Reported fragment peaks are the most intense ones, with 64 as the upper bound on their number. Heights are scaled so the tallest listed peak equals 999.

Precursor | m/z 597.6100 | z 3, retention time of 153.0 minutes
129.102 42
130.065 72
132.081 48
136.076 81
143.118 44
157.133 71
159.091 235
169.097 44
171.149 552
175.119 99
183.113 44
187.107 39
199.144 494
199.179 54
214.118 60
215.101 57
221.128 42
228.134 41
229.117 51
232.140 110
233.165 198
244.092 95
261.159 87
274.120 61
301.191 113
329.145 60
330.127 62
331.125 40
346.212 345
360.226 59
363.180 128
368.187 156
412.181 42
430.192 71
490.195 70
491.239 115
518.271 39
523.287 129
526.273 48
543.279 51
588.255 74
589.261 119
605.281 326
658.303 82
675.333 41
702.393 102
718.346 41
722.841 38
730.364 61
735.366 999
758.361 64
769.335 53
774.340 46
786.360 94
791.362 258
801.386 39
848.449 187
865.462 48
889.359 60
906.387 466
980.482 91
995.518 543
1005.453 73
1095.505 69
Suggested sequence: VNDTLDQVDWNQMGR - 0.99
Modified residues: none; Chemical formula: C74H115N23O27S; Explained intensity: 31%; Bond coverage: 13 of 14; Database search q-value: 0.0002; Order not shown by the fragments: V1-N2
Annotated peaks:
  159.09 Imm-W
  175.12 y1
  214.12 b2
  232.14 y2
  329.15 b3
  331.13 int. NDT
  363.18 y3
  412.18 b4-H2O
  430.19 b4
  491.24 y4
  543.28 b5
  588.26 y5-NH3
  605.28 y5
  658.30 b6
  722.84 y12-H2O++
  769.34 b7-NH3
  774.34 y6-NH3
  786.36 b7
  791.36 y6
  889.36 y7-NH3
  906.39 y7
  1005.45 y8
Probably mixed in: VVFLPDYNVK/2 at m/z 597.33, with b2 199.14, b3 346.21, y3 360.23, y4 523.29, y6 735.37, y7 848.45, y8 995.52

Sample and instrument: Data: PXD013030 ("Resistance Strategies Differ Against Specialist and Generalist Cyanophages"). Sample details: organism: Synechococcus; treatment: uninfected. The digesting enzyme was trypsin. The peptide ions were fragmented by HCD; the mass spectrometer was Q Exactive.